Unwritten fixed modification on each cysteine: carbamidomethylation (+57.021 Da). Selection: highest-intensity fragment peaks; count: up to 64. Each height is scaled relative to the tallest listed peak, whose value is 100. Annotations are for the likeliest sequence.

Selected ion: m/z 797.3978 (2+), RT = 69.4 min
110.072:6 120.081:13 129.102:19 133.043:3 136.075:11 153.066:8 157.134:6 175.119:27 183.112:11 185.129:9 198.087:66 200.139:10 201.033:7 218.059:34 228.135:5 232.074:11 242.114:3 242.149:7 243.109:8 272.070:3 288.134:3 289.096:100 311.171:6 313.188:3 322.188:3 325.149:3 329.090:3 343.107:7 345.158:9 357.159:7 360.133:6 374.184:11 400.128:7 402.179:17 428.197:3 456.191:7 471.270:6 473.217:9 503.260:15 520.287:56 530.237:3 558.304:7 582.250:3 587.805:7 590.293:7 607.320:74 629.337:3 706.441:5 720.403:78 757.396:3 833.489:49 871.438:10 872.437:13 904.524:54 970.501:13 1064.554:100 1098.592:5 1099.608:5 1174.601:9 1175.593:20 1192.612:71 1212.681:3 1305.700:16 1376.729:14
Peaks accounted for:
y1 175.119
y2 322.188
y4 520.287
y5 607.320
y6 720.403
y7 833.489
y8 904.524
y9 1064.554
y10 1192.612
y11 1305.700
y12 1376.729
b2 218.059
b3 289.096
b4 402.179
b5 530.237
y4-NH3 503.260
y5-NH3 590.293
y10-H2O 1174.601
y10-NH3 1175.593
y10-H2O^2 587.805
a4 374.184
internal AL-CO 157.134
internal AL 185.129
internal CA 232.074
internal LQ 242.149
internal ALQ 313.188
internal CAL 345.158
internal QCA 360.133
internal CALQ 473.217
F immonium 120.081
C(cam) immonium 133.043
Best hit: GCALQCAILSPTFR (confidence 99%)
Modified residues: only the fixed ones
Calculated mass: 1592.7803 Da
Error: +0.5 ppm
Explained intensity: 75%
Backbone bonds with an ion: 11 of 13
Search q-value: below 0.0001
Taxon: Dreissena polymorpha
Order not fixed by the main ion series: G1-C2, P11-T12

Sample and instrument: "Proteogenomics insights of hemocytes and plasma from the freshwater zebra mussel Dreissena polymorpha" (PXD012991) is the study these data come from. The specimen is from Dreissena polymorpha. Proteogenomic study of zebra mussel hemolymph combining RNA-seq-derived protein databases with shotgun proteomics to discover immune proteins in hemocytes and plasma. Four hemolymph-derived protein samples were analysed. Digestion was done with trypsin. Instrument of acquisition: Q Exactive.